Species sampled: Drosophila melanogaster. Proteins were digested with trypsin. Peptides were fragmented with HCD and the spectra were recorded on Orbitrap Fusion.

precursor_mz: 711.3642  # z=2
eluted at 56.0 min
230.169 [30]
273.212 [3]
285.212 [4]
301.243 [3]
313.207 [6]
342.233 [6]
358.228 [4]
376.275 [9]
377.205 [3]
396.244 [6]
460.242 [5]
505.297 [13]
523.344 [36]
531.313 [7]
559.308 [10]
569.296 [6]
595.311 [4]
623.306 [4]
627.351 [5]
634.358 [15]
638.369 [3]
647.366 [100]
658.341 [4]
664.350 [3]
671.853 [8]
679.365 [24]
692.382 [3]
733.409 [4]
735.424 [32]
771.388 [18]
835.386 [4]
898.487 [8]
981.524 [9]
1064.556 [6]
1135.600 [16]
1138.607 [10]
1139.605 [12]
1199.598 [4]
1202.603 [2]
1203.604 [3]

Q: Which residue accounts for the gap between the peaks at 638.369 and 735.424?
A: The gap is 97.055, which matches proline (P), residue mass 97.053.

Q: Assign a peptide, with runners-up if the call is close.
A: [TMT6plex]-M[Oxidation]M[Oxidation]YPDFK[TMT6plex]
Match confidence: 99%
Also possible: none found

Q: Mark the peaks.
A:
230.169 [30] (intact tag)
273.212 [3] (unassigned)
285.212 [4] (unassigned)
301.243 [3] (unassigned)
313.207 [6] (unassigned)
342.233 [6] (unassigned)
358.228 [4] (unassigned)
376.275 [9] (y1)
377.205 [3] (b1)
396.244 [6] (unassigned)
460.242 [5] (b2-CH4SO)
505.297 [13] (unassigned)
523.344 [36] (y2)
531.313 [7] (unassigned)
559.308 [10] (unassigned)
569.296 [6] (unassigned)
595.311 [4] (unassigned)
623.306 [4] (b3-CH4SO)
627.351 [5] (unassigned)
634.358 [15] (unassigned)
638.369 [3] (y3)
647.366 [100] (unassigned)
658.341 [4] (unassigned)
664.350 [3] (unassigned)
671.853 [8] (unassigned)
679.365 [24] (p-CH4SO++)
692.382 [3] (unassigned)
733.409 [4] (unassigned)
735.424 [32] (y4)
771.388 [18] (unassigned)
835.386 [4] (b5-CH4SO)
898.487 [8] (y5)
981.524 [9] (y6-CH4SO)
1064.556 [6] (unassigned)
1135.600 [16] (unassigned)
1138.607 [10] (unassigned)
1139.605 [12] (unassigned)
1199.598 [4] (unassigned)
1202.603 [2] (unassigned)
1203.604 [3] (unassigned)

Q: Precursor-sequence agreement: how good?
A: Calculated m/z 711.3641 implies an error of +0.1 ppm.

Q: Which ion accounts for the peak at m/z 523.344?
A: The identity of the m/z 523.344 peak is y2: the last 2 residues (FK), charge 1+.

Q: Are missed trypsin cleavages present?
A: No, none.